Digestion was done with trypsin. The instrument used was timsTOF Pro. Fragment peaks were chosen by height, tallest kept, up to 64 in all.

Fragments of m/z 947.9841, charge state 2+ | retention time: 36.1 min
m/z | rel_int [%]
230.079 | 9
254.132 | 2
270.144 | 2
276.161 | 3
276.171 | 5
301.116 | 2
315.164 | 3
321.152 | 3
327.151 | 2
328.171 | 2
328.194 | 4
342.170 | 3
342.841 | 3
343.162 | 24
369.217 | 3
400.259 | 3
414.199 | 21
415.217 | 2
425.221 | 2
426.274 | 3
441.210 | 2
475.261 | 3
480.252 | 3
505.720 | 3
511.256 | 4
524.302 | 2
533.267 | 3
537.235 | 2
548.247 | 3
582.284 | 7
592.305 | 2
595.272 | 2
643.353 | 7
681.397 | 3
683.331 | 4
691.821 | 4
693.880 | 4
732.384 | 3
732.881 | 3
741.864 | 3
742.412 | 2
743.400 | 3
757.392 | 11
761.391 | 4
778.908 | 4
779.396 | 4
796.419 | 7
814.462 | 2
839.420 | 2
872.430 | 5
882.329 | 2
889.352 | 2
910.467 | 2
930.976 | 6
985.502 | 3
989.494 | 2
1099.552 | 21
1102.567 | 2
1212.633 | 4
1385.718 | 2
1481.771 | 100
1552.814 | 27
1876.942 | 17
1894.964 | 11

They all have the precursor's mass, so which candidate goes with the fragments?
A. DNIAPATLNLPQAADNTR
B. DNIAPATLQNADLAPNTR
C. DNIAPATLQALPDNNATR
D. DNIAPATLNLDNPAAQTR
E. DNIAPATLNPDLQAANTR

Option D. b and y ions matched to peaks: 15 for A, 12 for B, 12 for C, 18 for D and 14 for E.

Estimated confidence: 99%
Interpreted peaks: 230.079 is b2; 270.144 is int(PAT); 276.171 is y2; 315.164 is a3; 343.162 is b3; 414.199 is b4; 475.261 is y4; 511.256 is b5; 582.284 is b6; 643.353 is y6; 683.331 is b7; 732.384 is y14-H2O^2; 732.881 is y14-NH3^2; 757.392 is y7; 779.396 is b8-NH3; 796.419 is b8; 872.430 is y8; 910.467 is b9; 985.502 is y9; 1099.552 is y10; 1212.633 is y11; 1481.771 is y14; 1552.814 is y15; 1894.964 is p